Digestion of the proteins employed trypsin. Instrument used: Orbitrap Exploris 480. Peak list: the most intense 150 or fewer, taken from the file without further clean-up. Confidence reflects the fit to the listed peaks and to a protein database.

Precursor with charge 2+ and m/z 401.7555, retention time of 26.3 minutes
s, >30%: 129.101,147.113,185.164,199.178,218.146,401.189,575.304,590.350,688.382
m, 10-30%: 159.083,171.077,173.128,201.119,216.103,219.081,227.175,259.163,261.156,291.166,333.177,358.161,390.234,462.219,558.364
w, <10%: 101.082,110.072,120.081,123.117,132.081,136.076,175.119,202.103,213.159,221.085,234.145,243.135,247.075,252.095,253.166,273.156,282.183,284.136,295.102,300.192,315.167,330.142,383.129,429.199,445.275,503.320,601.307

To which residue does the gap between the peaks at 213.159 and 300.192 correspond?
That is a gap of 87.033, so it matches serine (S) (residue mass 87.032).

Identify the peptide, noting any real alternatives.
1. LVSLVGSK | 99%

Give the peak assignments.
129.101: y1-18 | 147.113: y1 | 185.164: a2 | 213.159: b2 | 234.145: y2 | 273.156: y3-18 | 282.183: b3-18 | 291.166: y3 | 300.192: b3 | 390.234: y4 | 503.320: y5 | 590.350: y6

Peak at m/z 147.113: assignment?
The signal at m/z 147.113 corresponds to y1, namely the last residue (K), charge 1+.

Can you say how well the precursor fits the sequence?
Theoretical m/z 401.7553; mass error +0.6 ppm.